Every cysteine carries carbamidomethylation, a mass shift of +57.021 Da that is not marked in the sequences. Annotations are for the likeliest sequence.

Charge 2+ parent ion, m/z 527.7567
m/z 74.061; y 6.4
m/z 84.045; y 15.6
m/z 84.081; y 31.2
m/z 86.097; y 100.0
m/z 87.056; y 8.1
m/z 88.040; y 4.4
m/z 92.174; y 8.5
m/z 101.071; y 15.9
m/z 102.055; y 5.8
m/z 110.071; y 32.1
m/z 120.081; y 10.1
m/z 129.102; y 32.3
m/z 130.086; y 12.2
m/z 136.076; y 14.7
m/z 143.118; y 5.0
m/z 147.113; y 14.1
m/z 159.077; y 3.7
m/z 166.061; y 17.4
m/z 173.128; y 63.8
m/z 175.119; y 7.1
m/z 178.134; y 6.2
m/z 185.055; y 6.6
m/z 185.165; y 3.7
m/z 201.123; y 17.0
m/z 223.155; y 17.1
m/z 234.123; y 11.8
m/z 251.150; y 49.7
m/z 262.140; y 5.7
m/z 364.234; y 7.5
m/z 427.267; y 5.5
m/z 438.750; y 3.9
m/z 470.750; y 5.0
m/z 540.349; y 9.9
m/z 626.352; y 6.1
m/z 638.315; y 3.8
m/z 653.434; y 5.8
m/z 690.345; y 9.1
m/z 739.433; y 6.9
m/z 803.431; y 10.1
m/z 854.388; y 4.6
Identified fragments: 74.061 [immonium T] | 84.081 [immonium K-NH3] | 86.097 [immonium L/I] | 87.056 [immonium N] | 88.040 [immonium D] | 129.102 [y(1)-H2O] | 130.086 [y(1)-NH3] | 136.076 [immonium Y] | 147.113 [y(1)] | 173.128 [a(2)] | 201.123 [b(2)] | 262.140 [y(2)] | 638.315 [y(5)] | 854.388 [y(7)]
What it could be:
1) SLTDYNVDK, high, 99%
Modified residues: none
Chemical formula: C45H71N11O18
Source protein: 3-isopropylmalate dehydratase large subunit (leuC, B6ELJ8)
Residues: 335-343
Organism: Aliivibrio salmonicida
Measured neutral mass: 1053.499 Da
Residues whose order the peaks leave open: S1-L2, T3-D4, Y5-V7
Probable second peptide in the scan: KGQLLIQLNDDKAK, charge 3, m/z 528.64; its peaks: 427.267 [b(4)] | 540.349 [b(5)] | 653.434 [b(6)] | 690.345 [y(6)] | 803.431 [y(7)]

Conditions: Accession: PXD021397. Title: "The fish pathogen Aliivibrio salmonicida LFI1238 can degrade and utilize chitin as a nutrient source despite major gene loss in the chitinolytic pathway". Sample origin: Aliivibrio salmonicida LFI1238. Conditions of this sample: strain: LFI1238; medium: minimal medium with 1% beta-chitin as sole carbon source; time: mid-exponential phase. enzyme=trypsin. Fragmentation was carried out by HCD, with Q Exactive as the instrument.